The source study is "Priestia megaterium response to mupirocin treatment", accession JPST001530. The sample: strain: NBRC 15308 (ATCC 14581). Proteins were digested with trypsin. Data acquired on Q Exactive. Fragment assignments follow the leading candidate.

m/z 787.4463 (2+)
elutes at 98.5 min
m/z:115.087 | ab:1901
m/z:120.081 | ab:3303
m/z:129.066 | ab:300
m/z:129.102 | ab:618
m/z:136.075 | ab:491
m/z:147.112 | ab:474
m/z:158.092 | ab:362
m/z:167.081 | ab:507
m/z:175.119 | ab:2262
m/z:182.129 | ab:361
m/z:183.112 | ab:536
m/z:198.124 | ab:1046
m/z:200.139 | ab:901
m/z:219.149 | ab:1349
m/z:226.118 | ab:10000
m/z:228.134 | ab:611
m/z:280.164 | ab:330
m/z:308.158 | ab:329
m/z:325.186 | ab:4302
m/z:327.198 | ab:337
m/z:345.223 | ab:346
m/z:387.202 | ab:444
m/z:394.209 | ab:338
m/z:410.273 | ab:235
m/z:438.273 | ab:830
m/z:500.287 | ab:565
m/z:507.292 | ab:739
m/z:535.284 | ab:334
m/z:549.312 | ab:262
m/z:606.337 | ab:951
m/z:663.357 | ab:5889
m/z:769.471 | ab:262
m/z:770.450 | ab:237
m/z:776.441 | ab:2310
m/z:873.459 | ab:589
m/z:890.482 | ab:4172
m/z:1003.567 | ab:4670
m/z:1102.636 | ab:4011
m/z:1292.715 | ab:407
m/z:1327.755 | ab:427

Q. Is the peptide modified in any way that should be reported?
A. Negative.

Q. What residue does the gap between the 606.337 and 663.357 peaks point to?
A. The spacing comes out at 57.020. That corresponds to glycine (G), residue mass 57.021.

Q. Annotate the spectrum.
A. 120.081 = imm. F, 158.092 = y1-NH3, 175.119 = y1, 198.124 = int. PQ-CO, 200.139 = int. QV-CO, 219.149 = a2, 226.118 = int. PQ, 228.134 = int. QV, 325.186 = int. VPQ, 345.223 = y3, 438.273 = int. PQVL, 549.312 = y5, 606.337 = y6, 663.357 = y7, 776.441 = y8, 873.459 = y9-NH3, 890.482 = y9, 1003.567 = y10, 1102.636 = y11, 1327.755 = y13

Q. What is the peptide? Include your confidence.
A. FVPQVLNLGGGFGIR [secure]

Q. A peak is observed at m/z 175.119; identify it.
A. The signal at m/z 175.119 is annotated y1: the last residue (R), charge 1+.

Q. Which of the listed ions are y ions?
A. y1, y3, y5, y6, y7, y8, y9, y10, y11 and y13.